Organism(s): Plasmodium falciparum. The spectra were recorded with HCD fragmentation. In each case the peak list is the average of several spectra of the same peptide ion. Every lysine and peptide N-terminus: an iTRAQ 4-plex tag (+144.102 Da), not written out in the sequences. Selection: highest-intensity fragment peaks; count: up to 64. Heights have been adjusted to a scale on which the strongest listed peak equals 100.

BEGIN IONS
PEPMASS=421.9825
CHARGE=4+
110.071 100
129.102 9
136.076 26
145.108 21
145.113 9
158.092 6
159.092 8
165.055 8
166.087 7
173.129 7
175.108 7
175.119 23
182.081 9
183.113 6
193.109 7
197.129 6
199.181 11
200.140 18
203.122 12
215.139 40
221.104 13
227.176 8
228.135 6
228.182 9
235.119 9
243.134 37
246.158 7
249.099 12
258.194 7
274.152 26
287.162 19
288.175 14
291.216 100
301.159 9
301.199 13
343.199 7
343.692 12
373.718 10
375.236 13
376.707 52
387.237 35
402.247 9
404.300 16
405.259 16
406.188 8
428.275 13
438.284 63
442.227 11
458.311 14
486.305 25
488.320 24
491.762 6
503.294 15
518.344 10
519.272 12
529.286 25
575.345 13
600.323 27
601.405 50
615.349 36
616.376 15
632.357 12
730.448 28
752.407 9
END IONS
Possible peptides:
  EIVEHMVQHFK	0.99
Mods: only the fixed ones
Elemental formula: C71[13C]6H121N19[15N]2O19S
Share of listed intensity explained: 47%
Residues the ladder does not order: none
Labelled peaks:
immonium H 110.07
cleaved tag 145.11
VQ-28 internal 200.14
VQ internal 228.14
a1 246.16
b1 274.15
y3(2+) 288.18
y1 291.22
y4-17(2+) 343.69
b5(2+) 376.71
b2 387.24
y2 438.28
b6(2+) 442.23
a3 458.31
b3 486.31
b7(2+) 491.76
y3 575.35
b4 615.35
b5 752.41